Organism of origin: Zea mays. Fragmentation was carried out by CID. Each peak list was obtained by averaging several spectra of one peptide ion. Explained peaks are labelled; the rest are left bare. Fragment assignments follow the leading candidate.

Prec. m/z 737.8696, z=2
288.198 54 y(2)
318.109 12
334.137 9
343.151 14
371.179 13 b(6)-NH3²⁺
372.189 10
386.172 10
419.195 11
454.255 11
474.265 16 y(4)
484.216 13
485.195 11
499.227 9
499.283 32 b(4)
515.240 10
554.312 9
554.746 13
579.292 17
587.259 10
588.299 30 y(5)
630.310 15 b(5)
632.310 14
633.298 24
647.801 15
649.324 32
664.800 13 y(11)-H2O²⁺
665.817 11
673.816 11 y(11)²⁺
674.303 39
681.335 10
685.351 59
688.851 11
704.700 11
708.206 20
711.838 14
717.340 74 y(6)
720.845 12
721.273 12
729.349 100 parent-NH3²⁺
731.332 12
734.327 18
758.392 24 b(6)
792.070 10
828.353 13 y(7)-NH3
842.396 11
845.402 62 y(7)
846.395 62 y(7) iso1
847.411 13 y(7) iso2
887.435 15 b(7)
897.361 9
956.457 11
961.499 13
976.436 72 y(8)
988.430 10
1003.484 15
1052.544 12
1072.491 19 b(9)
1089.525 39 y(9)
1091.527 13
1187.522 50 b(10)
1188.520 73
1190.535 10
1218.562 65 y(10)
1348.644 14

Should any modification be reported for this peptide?
Modifications to report: none.

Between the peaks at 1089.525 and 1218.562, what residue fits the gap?
The peaks are 129.037 apart, matching glutamate (E) with residue mass 129.043.

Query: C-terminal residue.
Arginine, i.e. R.

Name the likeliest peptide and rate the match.
KQELMQENADLR
Certainty: almost certain, 99%

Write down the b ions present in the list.
b4, b5, b6, b7, b9 and b10.